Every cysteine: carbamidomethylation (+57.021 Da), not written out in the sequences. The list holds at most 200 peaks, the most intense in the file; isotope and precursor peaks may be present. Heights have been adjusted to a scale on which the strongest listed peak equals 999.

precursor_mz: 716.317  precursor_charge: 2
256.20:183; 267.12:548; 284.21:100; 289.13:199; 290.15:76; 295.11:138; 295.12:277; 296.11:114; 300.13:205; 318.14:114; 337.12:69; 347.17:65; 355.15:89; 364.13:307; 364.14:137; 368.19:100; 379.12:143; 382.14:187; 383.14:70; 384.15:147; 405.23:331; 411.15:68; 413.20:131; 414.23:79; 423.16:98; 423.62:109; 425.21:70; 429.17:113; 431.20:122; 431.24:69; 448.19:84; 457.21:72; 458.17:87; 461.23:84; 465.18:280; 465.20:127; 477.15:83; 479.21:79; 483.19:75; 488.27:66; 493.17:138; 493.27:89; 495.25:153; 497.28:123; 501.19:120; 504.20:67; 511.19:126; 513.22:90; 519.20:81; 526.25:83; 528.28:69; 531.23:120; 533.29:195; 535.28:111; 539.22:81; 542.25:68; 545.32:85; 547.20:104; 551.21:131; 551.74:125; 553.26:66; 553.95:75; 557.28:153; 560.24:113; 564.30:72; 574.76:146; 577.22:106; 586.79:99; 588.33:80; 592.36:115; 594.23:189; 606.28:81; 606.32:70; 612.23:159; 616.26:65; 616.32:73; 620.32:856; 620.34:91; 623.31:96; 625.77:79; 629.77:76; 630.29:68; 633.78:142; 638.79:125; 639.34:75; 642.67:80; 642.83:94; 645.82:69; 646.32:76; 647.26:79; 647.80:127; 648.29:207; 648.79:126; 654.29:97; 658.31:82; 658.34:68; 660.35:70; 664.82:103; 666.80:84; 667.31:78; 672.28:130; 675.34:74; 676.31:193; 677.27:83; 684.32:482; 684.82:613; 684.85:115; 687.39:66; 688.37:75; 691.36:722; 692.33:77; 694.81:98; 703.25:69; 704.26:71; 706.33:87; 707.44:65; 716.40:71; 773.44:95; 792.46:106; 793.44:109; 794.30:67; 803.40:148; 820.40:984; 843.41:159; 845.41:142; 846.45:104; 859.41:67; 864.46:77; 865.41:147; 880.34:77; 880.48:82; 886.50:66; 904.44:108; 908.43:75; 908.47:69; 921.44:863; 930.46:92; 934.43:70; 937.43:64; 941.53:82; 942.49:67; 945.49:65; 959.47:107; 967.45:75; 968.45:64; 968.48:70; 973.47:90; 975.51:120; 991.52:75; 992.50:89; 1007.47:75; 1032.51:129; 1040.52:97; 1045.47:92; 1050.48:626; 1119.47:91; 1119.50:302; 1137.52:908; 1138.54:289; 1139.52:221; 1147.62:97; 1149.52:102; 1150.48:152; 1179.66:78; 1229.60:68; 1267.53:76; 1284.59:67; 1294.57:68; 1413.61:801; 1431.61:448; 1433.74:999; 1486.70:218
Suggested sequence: M[+15.9949]FSETEASQVMR
Estimated confidence: near certain, 99%
Formula: C58H94N16O22S2; Calculated mass: 1430.6170 Da; Explained intensity: 38%; Source protein: Mitochondrial import inner membrane translocase subunit tim44 (tim44, O60084); Position in protein: 260-271; Taxon: Schizosaccharomyces pombe; Residues the ladder does not order: V10-R12
Fragment assignments: 267.12 -> a2, 289.13 -> y2-17, 295.11 -> b2, 364.13 -> b3-18, 382.14 -> b3, 383.14 -> b3 M+1, 405.23 -> y3, 461.23 -> y8^2, 465.20 -> internal FSET, 483.19 -> a4, 493.17 -> b4-18, 511.19 -> b4, 533.29 -> y4, 594.23 -> b5-18, 612.23 -> b5, 620.32 -> y5, 633.78 -> y11-18^2, 677.27 -> b6-64, 684.32 -> prec-64^2, 684.82 -> prec-64^2 M+1, 691.36 -> y6, 794.30 -> b7-18, 820.40 -> y7, 921.44 -> y8, 1050.48 -> y9, 1119.50 -> y10-18, 1137.52 -> y10, 1284.59 -> y11, 1431.61 -> prec

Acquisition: The sample was sourced from Schizosaccharomyces pombe 927. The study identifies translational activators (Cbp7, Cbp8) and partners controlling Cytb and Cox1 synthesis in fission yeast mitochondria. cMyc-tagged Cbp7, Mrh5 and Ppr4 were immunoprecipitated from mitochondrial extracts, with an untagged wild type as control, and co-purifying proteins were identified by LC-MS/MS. Recorded for this sample: material: mitochondria; extract: anti-cMyc immunoprecipitate. enzyme=trypsin. Measurements were performed with timsTOF Pro as the instrument.